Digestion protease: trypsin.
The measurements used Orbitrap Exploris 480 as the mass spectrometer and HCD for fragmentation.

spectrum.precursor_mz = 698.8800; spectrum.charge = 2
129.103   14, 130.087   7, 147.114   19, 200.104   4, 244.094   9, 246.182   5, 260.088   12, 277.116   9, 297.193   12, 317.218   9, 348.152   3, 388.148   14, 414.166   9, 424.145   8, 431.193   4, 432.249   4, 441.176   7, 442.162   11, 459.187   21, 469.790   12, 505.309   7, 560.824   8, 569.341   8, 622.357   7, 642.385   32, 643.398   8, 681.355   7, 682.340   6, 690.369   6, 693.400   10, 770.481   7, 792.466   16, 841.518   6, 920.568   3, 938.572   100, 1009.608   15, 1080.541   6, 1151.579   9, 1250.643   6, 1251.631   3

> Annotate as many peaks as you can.
129.103 [y1-H2O] | 130.087 [y1-NH3] | 147.114 [y1] | 200.104 [int QA] | 244.094 [int DQ] | 246.182 [y2] | 260.088 [b3] | 297.193 [int PAK] | 317.218 [y3] | 388.148 [b4] | 431.193 [a5] | 432.249 [y4] | 441.176 [b5-H2O] | 442.162 [b5-NH3] | 459.187 [b5] | 469.790 [y9++] | 505.309 [y10++] | 560.824 [y11-NH3++] | 569.341 [y11++] | 622.357 [int PAKPLD] | 642.385 [y6] | 690.369 [precursor-NH3++] | 770.481 [y7] | 841.518 [y8] | 920.568 [y9-H2O] | 938.572 [y9] | 1009.608 [y10] | 1080.541 [b11] | 1151.579 [b12] | 1250.643 [b13]

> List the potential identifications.
SGDQAPAKPLDAVK
Confidence: very strong, 99%